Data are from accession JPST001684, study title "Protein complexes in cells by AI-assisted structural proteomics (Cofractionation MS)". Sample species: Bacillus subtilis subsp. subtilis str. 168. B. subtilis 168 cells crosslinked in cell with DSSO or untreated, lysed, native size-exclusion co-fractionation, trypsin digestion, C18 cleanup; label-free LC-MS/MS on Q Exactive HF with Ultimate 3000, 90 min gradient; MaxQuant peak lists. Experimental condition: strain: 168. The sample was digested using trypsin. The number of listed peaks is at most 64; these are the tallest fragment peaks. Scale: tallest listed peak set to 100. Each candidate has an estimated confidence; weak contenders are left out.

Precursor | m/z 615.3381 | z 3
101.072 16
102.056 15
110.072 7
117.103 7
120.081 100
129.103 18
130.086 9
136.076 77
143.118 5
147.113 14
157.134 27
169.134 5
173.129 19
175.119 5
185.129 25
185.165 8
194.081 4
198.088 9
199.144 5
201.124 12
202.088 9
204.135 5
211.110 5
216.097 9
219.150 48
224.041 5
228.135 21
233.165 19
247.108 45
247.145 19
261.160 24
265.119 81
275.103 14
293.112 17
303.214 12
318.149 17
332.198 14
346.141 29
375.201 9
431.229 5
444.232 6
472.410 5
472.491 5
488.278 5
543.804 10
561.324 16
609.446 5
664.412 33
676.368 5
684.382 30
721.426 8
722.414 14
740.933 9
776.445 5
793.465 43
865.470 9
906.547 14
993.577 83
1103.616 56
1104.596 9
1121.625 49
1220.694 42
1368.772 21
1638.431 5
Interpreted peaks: 147.113 y1+, 303.214 y2+, 664.412 y5+, 793.465 y6+, 906.547 y7+, 993.577 y8+, 1121.625 y9+, 561.324 y9++, 1220.694 y10+, 684.382 y11++, 740.933 y12++, 776.445 y13++, 293.112 b2+, 129.103 y1-H2O+, 130.086 y1-NH3+, 488.278 y8-H2O++, 1103.616 y9-H2O+, 1104.596 y9-NH3+, 275.103 b2-H2O+, 346.141 b3-H2O+, 102.056 a1+, 265.119 a2+, 157.134 int(AL-CO), 173.129 int(SI-CO), 185.129 int(AL), 198.088 int(QS-H2O), 201.124 int(SI), 216.097 int(QS), 219.150 int(FV-CO), 228.135 int(VQ), 233.165 int(LF-CO), 247.145 int(FV), 261.160 int(LF), 332.198 int(ALF), 375.201 int(FVQ), 101.072 Imm-Q, 120.081 Imm-F, 136.076 Imm-Y
Best match: EYALFVQSIETFLRK, confident
Mods: none | Calculated mass: 1842.9880 Da | Precursor mass error: +2.4 ppm | Intensity explained: 82% | From protein: Uncharacterized protein YwdA (ywdA, P39609) | Species: Bacillus subtilis | Order not shown by the fragments: E1-Y2, T11-L13